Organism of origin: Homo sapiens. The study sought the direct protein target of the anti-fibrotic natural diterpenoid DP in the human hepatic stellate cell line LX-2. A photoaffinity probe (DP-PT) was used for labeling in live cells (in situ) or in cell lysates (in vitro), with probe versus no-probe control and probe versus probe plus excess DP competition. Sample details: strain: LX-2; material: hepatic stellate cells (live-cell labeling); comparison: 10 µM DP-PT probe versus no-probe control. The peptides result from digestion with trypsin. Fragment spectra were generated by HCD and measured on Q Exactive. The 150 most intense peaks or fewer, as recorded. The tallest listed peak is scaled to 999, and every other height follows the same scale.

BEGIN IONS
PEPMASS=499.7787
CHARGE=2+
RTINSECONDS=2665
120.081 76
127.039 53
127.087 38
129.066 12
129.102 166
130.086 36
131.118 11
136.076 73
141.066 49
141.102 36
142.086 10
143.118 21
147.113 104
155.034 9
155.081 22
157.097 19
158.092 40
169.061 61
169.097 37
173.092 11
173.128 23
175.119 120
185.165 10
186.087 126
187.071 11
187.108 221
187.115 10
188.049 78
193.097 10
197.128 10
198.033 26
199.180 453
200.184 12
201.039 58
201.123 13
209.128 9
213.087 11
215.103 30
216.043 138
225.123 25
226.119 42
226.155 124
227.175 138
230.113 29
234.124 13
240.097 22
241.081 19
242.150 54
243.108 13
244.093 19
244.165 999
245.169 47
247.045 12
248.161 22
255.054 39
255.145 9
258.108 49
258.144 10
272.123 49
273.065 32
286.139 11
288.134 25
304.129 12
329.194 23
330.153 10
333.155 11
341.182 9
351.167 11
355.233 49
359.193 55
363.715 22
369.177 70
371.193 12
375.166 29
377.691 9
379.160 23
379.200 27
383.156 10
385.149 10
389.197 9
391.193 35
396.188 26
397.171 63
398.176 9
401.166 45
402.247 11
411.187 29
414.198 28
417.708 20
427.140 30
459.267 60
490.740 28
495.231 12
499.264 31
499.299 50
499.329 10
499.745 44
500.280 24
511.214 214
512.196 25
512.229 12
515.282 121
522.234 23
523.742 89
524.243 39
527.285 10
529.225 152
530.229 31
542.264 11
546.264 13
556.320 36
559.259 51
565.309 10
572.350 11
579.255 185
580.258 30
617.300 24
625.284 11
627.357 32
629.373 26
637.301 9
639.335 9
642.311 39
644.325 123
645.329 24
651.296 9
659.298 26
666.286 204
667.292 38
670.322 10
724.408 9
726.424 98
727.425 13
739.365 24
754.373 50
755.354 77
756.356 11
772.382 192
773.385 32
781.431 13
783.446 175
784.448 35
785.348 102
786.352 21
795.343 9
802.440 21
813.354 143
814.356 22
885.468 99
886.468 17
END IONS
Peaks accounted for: y1 = 147.11, y2 = 244.17, y3 = 359.19, y5 = 515.28, y5++ = 258.14, y6 = 644.33, y7 = 772.38, y8 = 885.47, b2 = 227.18, b3 = 355.23, y1-H2O = 129.10, y1-NH3 = 130.09, y2-H2O = 226.16, y3-H2O = 341.18, y7-H2O = 754.37, y7-NH3 = 755.35, y7-H2O++ = 377.69, a2 = 199.18, int GVD = 272.12, int EGV = 286.14, int GVDP = 369.18, int LQE = 371.19, int EGVD = 401.17, int QEGV = 414.20, a2 isotope = 200.18, y2 isotope = 245.17, y6 isotope = 645.33, y7-NH3 isotope = 756.36, y7 isotope = 773.39, y8 isotope = 886.47
Top candidate: ILQEGVDPK, 99%
Chemical formula: C44H75N11O15; Error: -1.6 ppm; Bond coverage: 7 of 8; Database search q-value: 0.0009; Source protein: Trifunctional enzyme subunit alpha, mitochondrial (HADHA, P40939); Residues: 561-569; Protein's organism: Homo sapiens; Precursor neutral mass: 997.543 Da